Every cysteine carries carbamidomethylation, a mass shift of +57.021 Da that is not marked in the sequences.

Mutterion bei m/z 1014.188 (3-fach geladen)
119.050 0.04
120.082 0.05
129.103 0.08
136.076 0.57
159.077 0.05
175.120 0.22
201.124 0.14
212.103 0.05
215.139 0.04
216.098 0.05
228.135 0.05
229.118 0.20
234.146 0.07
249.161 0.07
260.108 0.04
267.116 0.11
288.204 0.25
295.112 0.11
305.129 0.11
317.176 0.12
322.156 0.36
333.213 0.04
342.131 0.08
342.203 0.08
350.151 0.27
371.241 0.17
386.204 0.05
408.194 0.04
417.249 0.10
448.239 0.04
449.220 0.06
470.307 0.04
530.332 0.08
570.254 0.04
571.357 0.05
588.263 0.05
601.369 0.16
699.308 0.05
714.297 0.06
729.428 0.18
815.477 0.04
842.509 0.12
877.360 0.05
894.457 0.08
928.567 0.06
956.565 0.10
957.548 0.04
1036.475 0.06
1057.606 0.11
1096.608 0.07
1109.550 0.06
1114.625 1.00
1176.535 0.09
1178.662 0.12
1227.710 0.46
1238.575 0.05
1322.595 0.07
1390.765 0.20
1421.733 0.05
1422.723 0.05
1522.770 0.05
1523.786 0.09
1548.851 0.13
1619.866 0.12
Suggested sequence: WYVSASDNLTGAGVAGTYIGTNLQALELR 0.99
PTMs: none
Matched intensity: 65%
Bonds covered: 18 of 28
From protein: Ig-like domain-containing protein (TPHV1_120073, A0A0B7GQT3)
Neutral mass: 3039.542 Da
Residues the ladder does not order: W1-Y2, S4-L9, T10-G13, G16-T17
Fragment matches:
119.050 0.04 = ?
120.082 0.05 = ?
129.103 0.08 = ?
136.076 0.57 = imm Y
159.077 0.05 = SA internal
175.120 0.22 = y1
201.124 0.14 = ?
212.103 0.05 = ?
215.139 0.04 = LT internal
216.098 0.05 = TN internal
228.135 0.05 = NL internal
229.118 0.20 = ?
234.146 0.07 = ?
249.161 0.07 = ?
260.108 0.04 = ?
267.116 0.11 = ?
288.204 0.25 = y2
295.112 0.11 = ?
305.129 0.11 = ?
317.176 0.12 = ?
322.156 0.36 = a2
333.213 0.04 = ?
342.131 0.08 = ?
342.203 0.08 = ?
350.151 0.27 = b2
371.241 0.17 = ?
386.204 0.05 = NLTG internal
408.194 0.04 = ?
417.249 0.10 = y3
448.239 0.04 = ?
449.220 0.06 = b3
470.307 0.04 = ?
530.332 0.08 = y4
570.254 0.04 = ?
571.357 0.05 = ?
588.263 0.05 = ?
601.369 0.16 = y5
699.308 0.05 = ?
714.297 0.06 = ?
729.428 0.18 = y6
815.477 0.04 = ?
842.509 0.12 = y7
877.360 0.05 = ?
894.457 0.08 = ?
928.567 0.06 = ?
956.565 0.10 = y8
957.548 0.04 = ?
1036.475 0.06 = b9
1057.606 0.11 = y9
1096.608 0.07 = y10-H2O
1109.550 0.06 = ?
1114.625 1.00 = y10
1176.535 0.09 = b11-H2O
1178.662 0.12 = ?
1227.710 0.46 = y11
1238.575 0.05 = ?
1322.595 0.07 = b13
1390.765 0.20 = y12
1421.733 0.05 = ?
1422.723 0.05 = ?
1522.770 0.05 = ?
1523.786 0.09 = ?
1548.851 0.13 = y14
1619.866 0.12 = y15

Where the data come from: Recorded for this sample: material: cell pellet. For digestion, trypsin was used. MS/MS acquired on Q Exactive.